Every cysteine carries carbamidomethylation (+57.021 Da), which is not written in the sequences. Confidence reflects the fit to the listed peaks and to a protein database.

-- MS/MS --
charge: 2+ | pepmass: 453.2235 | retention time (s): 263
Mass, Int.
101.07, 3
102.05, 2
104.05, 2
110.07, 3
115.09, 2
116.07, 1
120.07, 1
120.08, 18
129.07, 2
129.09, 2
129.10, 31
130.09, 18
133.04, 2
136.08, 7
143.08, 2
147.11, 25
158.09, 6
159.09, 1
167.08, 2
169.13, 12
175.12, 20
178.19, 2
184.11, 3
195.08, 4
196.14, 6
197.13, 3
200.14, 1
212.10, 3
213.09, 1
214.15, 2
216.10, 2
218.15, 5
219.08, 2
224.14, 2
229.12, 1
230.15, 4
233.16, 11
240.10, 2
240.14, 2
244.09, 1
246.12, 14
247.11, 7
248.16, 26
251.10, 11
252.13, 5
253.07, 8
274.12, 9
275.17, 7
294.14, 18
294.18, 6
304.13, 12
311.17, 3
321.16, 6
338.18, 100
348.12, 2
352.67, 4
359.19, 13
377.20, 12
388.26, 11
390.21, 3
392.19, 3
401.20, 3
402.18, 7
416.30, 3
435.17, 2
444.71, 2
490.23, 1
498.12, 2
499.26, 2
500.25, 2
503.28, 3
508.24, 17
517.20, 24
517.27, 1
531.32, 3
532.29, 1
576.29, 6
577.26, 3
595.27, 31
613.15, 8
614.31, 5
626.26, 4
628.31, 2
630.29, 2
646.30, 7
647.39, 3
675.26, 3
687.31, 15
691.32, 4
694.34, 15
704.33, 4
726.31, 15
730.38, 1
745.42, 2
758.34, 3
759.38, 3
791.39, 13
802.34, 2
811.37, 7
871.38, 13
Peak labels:
102.05,immonium E
104.05,immonium M
129.10,y1-H2O
130.09,y1-NH3
147.11,y1
184.11,a2
195.08,b2-NH3
212.10,b2
230.15,y2-H2O
248.16,y2
294.14,b3-NH3
311.17,b3
348.12,int(SME)
359.19,y3-H2O
377.20,y3
444.71,prec-NH3++
490.23,y4-H2O
508.24,y4
577.26,y5-H2O
595.27,y5
694.34,y6
791.39,y7
Proposed peptides:
#1 NPVSMETK, very high, 99%
Modifications: none
Elemental formula: C37H64N10O14S
Theoretical neutral mass: 904.4324 Da
Precursor mass error: +0.0 ppm
Cleavages seen: 7 of 7
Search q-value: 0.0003
Observed mass: 904.432 Da

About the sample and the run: Digested with trypsin. Which instrument? Orbitrap Fusion Lumos.